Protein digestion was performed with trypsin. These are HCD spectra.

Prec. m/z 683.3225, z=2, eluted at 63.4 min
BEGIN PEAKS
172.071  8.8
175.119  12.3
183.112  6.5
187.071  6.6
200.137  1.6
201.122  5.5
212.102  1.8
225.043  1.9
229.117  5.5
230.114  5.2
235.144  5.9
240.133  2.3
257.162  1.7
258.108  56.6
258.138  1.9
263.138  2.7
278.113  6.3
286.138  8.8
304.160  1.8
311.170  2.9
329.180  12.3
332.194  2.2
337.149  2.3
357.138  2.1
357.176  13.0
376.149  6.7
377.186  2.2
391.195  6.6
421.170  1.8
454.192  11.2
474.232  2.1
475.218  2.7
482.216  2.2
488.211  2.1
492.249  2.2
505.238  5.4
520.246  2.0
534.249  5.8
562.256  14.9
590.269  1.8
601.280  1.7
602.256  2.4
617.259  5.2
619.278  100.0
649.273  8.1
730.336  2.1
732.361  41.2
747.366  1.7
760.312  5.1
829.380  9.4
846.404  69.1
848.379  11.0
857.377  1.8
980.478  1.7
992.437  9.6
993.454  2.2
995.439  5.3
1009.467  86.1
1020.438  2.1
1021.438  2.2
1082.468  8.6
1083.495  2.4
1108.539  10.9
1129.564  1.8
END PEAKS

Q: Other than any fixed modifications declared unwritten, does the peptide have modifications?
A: No, none to report.

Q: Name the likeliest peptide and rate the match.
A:
1. AGEVYNLGGNSER (confident, 99%)

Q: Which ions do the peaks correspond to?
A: internal GN at 172.07, y(1) at 175.12, internal GE at 187.07, internal EV-CO at 201.12, internal EV at 229.12, a(3) at 230.11, internal VY-CO at 235.14, b(3) at 258.11, internal VY at 263.14, internal YN at 278.11, internal GEV at 286.14, y(2) at 304.16, a(4) at 329.18, b(4) at 357.18, y(3) at 391.20, y(4)-NH3 at 488.21, y(4) at 505.24, y(5) at 562.26, y(6)-NH3 at 602.26, b(6)-NH3 at 617.26, y(6) at 619.28, b(7)-NH3 at 730.34, y(7) at 732.36, b(7) at 747.37, y(8)-NH3 at 829.38, y(8) at 846.40, y(9)-NH3 at 992.44, y(9) at 1009.47, y(10) at 1108.54

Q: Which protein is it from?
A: dTDP-glucose 4,6-dehydratase (AZI87_12545, A0A162G9P4, Bdellovibrio bacteriovorus), residues 246 to 258 (other genes whose proteins hold it: 2).